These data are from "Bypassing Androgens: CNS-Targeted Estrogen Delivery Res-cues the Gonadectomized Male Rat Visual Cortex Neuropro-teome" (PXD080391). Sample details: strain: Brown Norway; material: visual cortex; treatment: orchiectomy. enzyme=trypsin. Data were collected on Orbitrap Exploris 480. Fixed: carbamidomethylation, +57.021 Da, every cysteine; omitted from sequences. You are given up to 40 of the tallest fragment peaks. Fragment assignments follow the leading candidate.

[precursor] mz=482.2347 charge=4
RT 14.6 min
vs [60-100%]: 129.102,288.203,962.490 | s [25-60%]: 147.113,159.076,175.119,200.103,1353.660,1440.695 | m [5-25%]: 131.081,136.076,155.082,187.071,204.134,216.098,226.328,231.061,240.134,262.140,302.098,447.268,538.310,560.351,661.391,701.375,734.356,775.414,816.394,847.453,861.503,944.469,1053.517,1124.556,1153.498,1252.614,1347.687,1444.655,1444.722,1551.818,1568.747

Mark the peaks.
ion	m/z
y1 +R	175.119
y2 +I	288.203
y8	1053.517
y9 +A	1124.556
y10 +Q	1252.614
y11 +T	1353.660
y12 +S	1440.695
y13 +Q	1568.747
b2 +AQ	200.103

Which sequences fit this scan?
1) AQASQSTQAHENNRDIR - 0.99

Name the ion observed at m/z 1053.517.
m/z 1053.517: y8, the last 8 residues (HENNRDIR), charge 1+.

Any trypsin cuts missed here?
The enzyme failed to cut after R14, giving a count of 1.